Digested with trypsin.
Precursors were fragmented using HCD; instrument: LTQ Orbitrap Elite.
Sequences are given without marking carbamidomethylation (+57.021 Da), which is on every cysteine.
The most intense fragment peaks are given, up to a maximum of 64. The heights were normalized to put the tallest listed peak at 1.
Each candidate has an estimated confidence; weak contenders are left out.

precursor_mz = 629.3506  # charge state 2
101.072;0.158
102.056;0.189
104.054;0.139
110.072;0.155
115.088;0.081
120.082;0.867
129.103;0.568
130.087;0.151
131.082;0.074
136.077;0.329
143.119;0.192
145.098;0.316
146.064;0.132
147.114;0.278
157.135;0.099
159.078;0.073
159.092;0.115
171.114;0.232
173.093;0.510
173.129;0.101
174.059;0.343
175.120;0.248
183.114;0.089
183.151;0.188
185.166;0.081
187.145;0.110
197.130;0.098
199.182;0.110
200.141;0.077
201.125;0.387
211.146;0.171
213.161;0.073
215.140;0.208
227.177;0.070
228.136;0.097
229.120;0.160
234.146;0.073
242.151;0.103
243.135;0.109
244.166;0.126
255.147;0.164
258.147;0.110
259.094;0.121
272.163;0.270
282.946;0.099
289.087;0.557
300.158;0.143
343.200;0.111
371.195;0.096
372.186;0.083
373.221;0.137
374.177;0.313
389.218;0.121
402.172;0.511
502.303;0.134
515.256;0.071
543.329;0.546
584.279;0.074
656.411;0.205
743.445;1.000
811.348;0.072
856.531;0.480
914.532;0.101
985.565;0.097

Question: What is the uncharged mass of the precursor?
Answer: The value is 1256.687 Da, the product of (m/z − 1.00728) and 2.

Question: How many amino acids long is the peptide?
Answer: The peptide is 11 residues long.

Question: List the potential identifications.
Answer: (ac)-MDLISLGLTPR
Reliability: 0.99

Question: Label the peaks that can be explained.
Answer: 104.054 = imm(M) | 146.064 = a1 | 174.059 = b1 | 175.120 = y1 | 255.147 = y2-NH3 | 258.147 = internal-SLG | 272.163 = internal-GLT | 289.087 = b2 | 373.221 = y3 | 374.177 = a3 | 402.172 = b3 | 515.256 = b4 | 543.329 = y5 | 584.279 = b5-H2O | 656.411 = y6 | 743.445 = y7 | 856.531 = y8

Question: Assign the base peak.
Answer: m/z 743.445 is assigned as y7, that is, the last 7 residues (SLGLTPR), charge 1+.

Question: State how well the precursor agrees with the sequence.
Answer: m/z (calc) = 629.3472; error = +5.4 ppm.

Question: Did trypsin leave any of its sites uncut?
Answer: There are none.